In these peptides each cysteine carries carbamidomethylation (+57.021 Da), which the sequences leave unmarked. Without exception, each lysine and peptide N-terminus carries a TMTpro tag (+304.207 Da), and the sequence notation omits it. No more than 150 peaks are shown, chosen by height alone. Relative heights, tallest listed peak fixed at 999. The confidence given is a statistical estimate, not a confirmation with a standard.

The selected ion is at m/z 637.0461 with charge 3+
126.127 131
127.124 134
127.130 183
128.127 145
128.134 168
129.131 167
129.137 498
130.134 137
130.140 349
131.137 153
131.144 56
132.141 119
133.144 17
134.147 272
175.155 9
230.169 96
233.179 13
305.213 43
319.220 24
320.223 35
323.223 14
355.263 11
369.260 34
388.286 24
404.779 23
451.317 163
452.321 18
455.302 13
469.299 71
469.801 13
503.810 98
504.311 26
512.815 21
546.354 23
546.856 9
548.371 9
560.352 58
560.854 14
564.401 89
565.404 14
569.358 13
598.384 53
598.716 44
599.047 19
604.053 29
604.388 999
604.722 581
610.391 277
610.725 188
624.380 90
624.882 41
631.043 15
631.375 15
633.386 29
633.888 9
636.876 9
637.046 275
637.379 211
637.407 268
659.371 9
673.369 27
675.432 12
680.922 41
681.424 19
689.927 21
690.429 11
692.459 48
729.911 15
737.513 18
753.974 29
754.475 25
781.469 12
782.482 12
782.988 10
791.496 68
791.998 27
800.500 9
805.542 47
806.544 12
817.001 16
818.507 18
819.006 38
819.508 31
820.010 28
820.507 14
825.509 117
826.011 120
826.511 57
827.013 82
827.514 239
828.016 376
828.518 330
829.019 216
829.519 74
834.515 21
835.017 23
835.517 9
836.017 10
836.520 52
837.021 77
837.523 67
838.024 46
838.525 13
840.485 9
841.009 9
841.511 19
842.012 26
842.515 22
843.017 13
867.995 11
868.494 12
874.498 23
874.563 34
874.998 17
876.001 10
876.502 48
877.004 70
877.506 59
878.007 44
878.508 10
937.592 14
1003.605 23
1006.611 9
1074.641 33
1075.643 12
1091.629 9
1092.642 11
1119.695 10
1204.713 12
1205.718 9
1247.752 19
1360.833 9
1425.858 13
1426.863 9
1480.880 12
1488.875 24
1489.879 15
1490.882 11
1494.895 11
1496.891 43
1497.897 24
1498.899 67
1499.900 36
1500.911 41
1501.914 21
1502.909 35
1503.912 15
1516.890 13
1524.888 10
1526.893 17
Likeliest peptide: KAES(ph)LQIK (prob. 99%)
PTMs: phosphorylation on S4
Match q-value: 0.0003
Observed mass: 1908.116 Da
Order taken from the database: none
Fragment assignments: 126.127 is tag reporter, 127.124 is tag reporter, 127.130 is tag reporter, 128.127 is tag reporter, 128.134 is tag reporter, 129.131 is tag reporter, 129.137 is tag reporter, 130.134 is tag reporter, 130.140 is tag reporter, 131.137 is tag reporter, 131.144 is tag reporter, 132.141 is tag reporter, 133.144 is tag reporter, 134.147 is tag reporter, 305.213 is intact tag, 369.260 is b1^2, 404.779 is b2^2, 451.317 is y1, 452.321 is y1 M+1, 469.299 is b3^2, 469.801 is b3^2 M+1, 503.810 is b4-H3PO4^2, 504.311 is b4-H3PO4^2 M+1, 560.352 is b5-H3PO4^2, 560.854 is b5-H3PO4^2 M+1, 564.401 is y2, 565.404 is y2 M+1, 604.388 is precursor-H3PO4^3, 604.722 is precursor-H3PO4^3 M+1, 624.380 is b6-H3PO4^2, 624.882 is b6-H3PO4^2 M+1, 631.043 is precursor-H2O^3, 631.375 is precursor-H2O^3 M+1, 637.046 is precursor^3, 637.379 is precursor^3 M+1, 673.369 is b6^2, 675.432 is y3-NH3, 680.922 is b7-H3PO4^2, 681.424 is b7-H3PO4^2 M+1, 692.459 is y3, 729.911 is b7^2, 737.513 is b1, 805.542 is y4, 806.544 is y4 M+1, 874.563 is y5-H3PO4, 937.592 is b3, 1003.605 is y6-H3PO4, 1006.611 is b4-H3PO4, 1074.641 is y7-H3PO4, 1075.643 is y7-H3PO4 M+1, 1119.695 is b5-H3PO4, 1247.752 is b6-H3PO4, 1360.833 is b7-H3PO4

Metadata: The sample: fraction: 6. enzyme=trypsin. Precursors were fragmented using HCD.